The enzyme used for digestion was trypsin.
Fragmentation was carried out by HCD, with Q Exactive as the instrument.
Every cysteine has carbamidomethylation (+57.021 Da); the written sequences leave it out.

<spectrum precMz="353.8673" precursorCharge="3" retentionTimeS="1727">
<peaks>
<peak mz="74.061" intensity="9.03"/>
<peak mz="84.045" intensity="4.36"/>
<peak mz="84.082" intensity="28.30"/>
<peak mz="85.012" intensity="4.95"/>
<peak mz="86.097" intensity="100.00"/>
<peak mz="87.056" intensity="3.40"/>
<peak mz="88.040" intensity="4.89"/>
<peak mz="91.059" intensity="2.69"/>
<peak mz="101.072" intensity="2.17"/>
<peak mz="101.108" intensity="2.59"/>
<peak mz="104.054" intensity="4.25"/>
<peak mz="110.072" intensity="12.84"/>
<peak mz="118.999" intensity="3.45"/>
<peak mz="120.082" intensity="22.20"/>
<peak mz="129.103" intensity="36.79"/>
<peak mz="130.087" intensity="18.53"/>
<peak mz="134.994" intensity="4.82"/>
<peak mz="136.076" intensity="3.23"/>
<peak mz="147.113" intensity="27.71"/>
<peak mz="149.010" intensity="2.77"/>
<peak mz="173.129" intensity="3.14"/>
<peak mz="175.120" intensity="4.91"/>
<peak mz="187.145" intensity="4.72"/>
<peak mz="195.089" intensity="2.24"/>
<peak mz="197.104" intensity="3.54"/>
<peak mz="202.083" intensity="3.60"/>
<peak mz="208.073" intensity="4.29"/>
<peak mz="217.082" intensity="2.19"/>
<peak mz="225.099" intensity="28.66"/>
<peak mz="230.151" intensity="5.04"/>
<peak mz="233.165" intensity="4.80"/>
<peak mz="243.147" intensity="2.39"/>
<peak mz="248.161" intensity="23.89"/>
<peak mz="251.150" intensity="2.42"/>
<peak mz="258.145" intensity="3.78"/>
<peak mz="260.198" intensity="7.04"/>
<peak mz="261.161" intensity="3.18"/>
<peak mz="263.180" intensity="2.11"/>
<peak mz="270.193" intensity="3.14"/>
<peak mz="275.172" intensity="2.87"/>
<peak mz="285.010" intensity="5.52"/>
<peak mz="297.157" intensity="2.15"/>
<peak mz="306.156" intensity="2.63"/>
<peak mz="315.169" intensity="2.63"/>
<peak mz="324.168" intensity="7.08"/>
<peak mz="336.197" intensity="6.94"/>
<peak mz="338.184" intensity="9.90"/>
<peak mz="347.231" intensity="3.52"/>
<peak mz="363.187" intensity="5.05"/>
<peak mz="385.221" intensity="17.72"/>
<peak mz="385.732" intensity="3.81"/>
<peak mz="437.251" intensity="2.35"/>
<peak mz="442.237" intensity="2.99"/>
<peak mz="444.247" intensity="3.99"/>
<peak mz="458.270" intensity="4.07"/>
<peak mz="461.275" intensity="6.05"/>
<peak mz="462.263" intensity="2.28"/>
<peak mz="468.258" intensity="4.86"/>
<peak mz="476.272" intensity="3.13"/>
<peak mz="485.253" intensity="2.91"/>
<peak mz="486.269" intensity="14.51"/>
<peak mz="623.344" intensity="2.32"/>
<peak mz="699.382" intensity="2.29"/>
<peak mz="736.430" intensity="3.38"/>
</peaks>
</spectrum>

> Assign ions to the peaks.
y1 2+ at 74.061 | K-NH3 immonium at 84.082 | L/I immonium at 86.097 | D immonium at 88.040 | K immonium at 101.108 | H immonium at 110.072 | F immonium at 120.082 | y1-H2O at 129.103 | y1-NH3 at 130.087 | y1 at 147.113 | SH-CO internal at 197.104 | DT internal at 217.082 | SH internal at 225.099 | y2-H2O at 230.151 | IF-CO internal at 233.165 | y2 at 248.161 | HI internal at 251.150 | IF internal at 261.161 | b3-H2O at 306.156 | b3 at 324.168 | SHI internal at 338.184 | y3 at 363.187 | b4 at 437.251 | y4-H2O at 458.270 | y4 at 476.272 | SHIF internal at 485.253 | y5 at 623.344 | y6 at 736.430

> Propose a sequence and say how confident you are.
VSHIFIDTK, probability 99%